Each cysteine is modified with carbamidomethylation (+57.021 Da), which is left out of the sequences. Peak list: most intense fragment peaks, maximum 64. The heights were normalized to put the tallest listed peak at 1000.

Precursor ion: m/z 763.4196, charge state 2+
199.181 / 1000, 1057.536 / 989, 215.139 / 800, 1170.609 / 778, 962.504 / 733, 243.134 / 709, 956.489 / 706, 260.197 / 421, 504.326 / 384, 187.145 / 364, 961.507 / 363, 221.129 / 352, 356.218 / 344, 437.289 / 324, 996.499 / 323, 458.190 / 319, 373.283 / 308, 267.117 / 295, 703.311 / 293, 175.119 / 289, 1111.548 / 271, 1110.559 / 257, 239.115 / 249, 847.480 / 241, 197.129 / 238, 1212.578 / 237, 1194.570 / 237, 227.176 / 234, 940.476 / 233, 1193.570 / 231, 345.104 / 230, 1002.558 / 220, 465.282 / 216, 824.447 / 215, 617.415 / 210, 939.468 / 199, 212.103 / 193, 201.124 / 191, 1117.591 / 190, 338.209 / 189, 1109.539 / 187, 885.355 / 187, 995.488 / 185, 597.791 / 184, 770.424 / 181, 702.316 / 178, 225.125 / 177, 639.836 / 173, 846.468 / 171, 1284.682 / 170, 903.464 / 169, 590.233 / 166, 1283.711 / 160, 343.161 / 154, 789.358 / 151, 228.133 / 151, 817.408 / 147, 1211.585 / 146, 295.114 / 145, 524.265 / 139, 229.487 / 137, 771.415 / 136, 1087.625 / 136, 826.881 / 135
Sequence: EIILTGEAYTFIR
Estimated confidence: very high, 99%
Molecular formula: C71H112N16O21; Precursor neutral mass: 1524.825 Da; Stretches of unproven order: E1-I2, G6-E7, A8-I12
Fragment ions: 1057.536 is y_9, 215.139 is a_2, 1170.609 is y_10, 243.134 is b_2, 956.489 is y_8, 356.218 is b_3, 175.119 is y_1, 940.476 is y_8-NH3+i, 939.468 is y_8-NH3, 338.209 is b_3-H2O, 770.424 is y_6, 225.125 is b_2-H2O, 1283.711 is y_11

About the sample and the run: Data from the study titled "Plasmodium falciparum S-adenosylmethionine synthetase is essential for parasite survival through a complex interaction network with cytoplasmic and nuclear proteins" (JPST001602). Proteins were subjected to digestion with trypsin. Acquired with HCD fragmentation.